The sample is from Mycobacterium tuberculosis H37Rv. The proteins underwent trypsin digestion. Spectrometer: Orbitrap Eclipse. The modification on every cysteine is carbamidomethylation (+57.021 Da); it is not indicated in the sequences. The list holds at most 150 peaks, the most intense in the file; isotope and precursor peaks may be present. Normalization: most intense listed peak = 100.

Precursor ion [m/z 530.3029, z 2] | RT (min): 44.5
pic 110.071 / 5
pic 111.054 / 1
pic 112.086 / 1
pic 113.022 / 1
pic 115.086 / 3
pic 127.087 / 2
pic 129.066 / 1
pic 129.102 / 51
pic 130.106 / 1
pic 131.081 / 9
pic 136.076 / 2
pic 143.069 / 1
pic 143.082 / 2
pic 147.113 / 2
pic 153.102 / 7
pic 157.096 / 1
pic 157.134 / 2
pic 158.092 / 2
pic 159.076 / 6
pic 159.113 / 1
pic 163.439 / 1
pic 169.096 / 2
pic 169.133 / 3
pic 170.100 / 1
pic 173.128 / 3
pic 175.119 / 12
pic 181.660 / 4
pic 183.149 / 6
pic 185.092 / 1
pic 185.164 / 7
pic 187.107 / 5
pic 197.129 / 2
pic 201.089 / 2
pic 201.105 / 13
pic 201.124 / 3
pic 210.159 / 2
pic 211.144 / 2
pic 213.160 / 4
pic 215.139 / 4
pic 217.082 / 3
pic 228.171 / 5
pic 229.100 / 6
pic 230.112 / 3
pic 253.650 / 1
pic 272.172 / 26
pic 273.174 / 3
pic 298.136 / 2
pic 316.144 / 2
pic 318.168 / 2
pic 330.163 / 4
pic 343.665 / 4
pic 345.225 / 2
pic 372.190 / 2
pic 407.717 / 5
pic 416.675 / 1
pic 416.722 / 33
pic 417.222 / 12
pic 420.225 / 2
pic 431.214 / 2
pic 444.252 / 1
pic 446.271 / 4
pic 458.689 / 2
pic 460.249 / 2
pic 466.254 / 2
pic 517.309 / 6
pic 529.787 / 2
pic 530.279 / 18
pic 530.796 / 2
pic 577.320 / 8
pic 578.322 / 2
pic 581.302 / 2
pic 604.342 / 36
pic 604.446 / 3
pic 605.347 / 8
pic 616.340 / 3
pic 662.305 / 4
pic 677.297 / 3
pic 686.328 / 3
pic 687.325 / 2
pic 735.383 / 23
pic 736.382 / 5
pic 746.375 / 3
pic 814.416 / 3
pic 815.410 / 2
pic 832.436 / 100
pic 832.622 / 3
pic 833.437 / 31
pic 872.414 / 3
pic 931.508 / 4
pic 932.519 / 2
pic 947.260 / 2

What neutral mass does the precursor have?
Computed: 1058.591 Da. Method: (m/z − 1.00728) × 2.

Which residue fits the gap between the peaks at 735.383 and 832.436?
The distance between the peaks is 97.053, which fits the residue mass of proline (P), 97.053.

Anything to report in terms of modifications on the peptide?
None to report.

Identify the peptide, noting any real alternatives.
KVPMSATLGR
Estimated confidence: confident, 99%

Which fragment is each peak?
832.436: y8
604.342: y6
416.722: y8++
833.437: y8 iso1
735.383: y7
201.105: PM-CO internal
417.222: y8++ iso1
175.119: y1
131.081: SA-CO internal
605.347: y6 iso1
229.100: PM internal
159.076: SA internal
517.309: y5
407.717: y8-H2O++
736.382: y7 iso1
228.171: b2
446.271: y4
931.508: y9
215.139: TL internal
814.416: y8-H2O
169.133: VP-CO internal
210.159: b2-H2O
466.254: y9++
345.225: y3
197.129: VP internal
932.519: y9 iso1
158.092: y1-NH3
211.144: b2-NH3
112.086: imm(R-NH3)